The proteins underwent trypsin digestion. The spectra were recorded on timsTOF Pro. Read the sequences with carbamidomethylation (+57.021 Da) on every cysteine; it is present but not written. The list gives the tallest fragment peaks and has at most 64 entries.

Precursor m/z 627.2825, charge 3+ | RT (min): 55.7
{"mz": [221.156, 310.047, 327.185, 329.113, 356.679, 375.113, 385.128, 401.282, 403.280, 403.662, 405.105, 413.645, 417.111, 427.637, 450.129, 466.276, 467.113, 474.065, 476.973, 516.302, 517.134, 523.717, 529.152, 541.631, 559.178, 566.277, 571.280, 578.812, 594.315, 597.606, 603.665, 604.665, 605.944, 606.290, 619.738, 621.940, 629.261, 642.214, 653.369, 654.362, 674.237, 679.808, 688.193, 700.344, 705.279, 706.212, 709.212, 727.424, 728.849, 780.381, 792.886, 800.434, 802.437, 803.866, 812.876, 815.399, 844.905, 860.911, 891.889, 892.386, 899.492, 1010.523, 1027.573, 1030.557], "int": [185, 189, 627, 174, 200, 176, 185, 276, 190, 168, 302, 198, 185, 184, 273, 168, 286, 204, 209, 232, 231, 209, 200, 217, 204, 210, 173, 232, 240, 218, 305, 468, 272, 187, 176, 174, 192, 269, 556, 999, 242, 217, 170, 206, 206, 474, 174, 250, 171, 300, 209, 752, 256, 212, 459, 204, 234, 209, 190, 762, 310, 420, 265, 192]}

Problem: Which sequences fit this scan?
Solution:
#1 PCDEGM[+15.9949]FQVFHDLLR, probability 99%

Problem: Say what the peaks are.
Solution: 401.282 [y(3)], 516.302 [y(4)], 653.369 [y(5)], 327.185 [y(5)²⁺], 800.434 [y(6)], 899.492 [y(7)], 1027.573 [y(8)], 891.889 [y(14)²⁺], 559.178 [b(5)], 706.212 [b(6)], 1010.523 [y(8)-NH3], 578.812 [y(9)-H2O²⁺], 642.214 [b(6)-CH4SO], 688.193 [b(6)-H2O], 605.944 [prec-CH4SO³⁺], 405.105 [internal-CDE]